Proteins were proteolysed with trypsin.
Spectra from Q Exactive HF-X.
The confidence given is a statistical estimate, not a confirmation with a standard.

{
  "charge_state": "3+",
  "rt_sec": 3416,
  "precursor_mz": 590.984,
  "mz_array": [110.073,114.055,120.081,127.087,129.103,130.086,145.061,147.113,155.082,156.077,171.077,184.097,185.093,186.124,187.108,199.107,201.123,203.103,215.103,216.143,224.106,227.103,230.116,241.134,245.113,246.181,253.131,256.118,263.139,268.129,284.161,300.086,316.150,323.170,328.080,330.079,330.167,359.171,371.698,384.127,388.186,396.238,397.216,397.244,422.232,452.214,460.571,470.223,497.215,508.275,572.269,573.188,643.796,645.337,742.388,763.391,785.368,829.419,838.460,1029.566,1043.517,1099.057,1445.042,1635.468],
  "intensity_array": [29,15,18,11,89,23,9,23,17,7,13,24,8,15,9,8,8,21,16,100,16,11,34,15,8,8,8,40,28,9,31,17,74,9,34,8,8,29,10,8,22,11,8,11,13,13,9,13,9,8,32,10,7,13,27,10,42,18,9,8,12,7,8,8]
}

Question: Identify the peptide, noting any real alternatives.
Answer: {"(+42.01)-ATGKTVKDVSPHDFVK": "very high"}

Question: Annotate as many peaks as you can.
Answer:
* 110.073 = imm. H
* 114.055 = b1
* 120.081 = imm. F
* 129.103 = y1-18
* 130.086 = y1-17
* 147.113 = y1
* 187.108 = a2
* 215.103 = b2
* 246.181 = y2
* 284.161 = int(VSP)
* 323.170 = y5(2+)
* 371.698 = y6(2+)
* 422.232 = b8(2+)
* 497.215 = int(PHDF)
* 508.275 = y4
* 645.337 = y5
* 742.388 = y6
* 763.391 = b14(2+)
* 829.419 = y7
* 1029.566 = b10
* 1043.517 = y9

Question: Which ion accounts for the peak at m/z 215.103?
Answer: mz=215.103; ion=b2; description=the first 2 residues (AT), charge 1+

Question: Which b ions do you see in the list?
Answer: b1, b2, b8, b10 and b14.

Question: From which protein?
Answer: Small ribosomal subunit protein eS19z (RPS19A, Q9SGA6), residues 2 to 17; it is shared, with other genes numbering 2.